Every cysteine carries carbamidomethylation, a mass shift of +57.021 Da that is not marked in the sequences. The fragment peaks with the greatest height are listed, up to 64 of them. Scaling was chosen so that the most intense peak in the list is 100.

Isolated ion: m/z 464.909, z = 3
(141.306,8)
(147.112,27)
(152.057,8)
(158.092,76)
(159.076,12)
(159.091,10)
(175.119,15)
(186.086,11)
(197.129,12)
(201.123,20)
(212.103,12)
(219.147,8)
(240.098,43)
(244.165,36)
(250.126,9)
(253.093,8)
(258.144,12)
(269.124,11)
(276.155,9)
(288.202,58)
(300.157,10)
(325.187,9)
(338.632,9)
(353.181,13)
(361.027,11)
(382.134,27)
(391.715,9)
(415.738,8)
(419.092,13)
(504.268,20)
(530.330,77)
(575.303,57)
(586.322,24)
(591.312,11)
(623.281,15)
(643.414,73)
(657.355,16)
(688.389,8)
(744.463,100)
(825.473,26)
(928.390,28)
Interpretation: DHELQIADNIPK
Match probability: 0.99
Not ruled out: none
Modifications: none
Elemental formula: C60H97N17O21
Backbone bonds with an ion: 7 of 11
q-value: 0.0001
Species: Caenorhabditis elegans
Order taken from the database: D1-H2, L4-Q5, D8-I10
Explained peaks:
147.112 y1
244.165 y2
253.093 b2
382.134 b3
586.322 y5
623.281 b5
657.355 y6

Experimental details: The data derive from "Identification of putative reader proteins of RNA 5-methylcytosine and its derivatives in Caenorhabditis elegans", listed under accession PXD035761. Material from Caenorhabditis elegans was analysed. Experimental condition: material: whole worm lysate, RNA bait pulldown; time: gravid adult; medium: NGM plates with E. coli HB101. Protease used: trypsin. These spectra were measured on Q Exactive. These are deconvoluted peaks, so an ion of higher charge, the precursor included, can appear at its 1+ m/z.